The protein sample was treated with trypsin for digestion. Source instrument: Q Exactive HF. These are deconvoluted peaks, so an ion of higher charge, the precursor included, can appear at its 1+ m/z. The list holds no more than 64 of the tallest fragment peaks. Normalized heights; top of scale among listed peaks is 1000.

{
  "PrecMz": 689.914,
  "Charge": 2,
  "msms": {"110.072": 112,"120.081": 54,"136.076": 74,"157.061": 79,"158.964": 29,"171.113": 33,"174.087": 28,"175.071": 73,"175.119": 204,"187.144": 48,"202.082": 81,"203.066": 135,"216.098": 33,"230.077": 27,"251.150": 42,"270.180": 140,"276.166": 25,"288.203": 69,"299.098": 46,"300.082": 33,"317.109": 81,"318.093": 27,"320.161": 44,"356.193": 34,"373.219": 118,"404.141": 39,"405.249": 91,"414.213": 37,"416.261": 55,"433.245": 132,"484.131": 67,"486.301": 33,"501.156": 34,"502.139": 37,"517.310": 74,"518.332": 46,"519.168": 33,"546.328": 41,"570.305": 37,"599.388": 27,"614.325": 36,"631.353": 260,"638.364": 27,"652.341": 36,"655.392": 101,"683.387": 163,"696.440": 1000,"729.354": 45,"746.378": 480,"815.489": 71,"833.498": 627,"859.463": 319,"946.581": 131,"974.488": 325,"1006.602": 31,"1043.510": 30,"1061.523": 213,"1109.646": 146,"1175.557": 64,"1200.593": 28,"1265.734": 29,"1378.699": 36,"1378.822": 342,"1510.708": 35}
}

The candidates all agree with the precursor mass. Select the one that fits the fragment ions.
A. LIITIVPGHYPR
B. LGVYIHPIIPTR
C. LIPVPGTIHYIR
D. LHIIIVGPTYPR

LGVYIHPIIPTR (B). b and y ions that find a matching peak: 2 for A, 16 for B, 4 for C and 3 for D.

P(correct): 99%
Peaks accounted for:
175.119	y1
276.166	y2
373.219	y3
486.301	y4
599.388	y5
696.440	y6
833.498	y7
946.581	y8
1109.646	y9
1265.734	y11
171.113	b2
270.180	b3
433.245	b4
546.328	b5
683.387	b6
1006.602	b9
356.193	y3-NH3
815.489	y7-H2O
405.249	a4
518.332	a5
655.392	a6
1378.822	parent
251.150	internal-IH
320.161	internal-GVY
414.213	internal-YIH
110.072	imm H
136.076	imm Y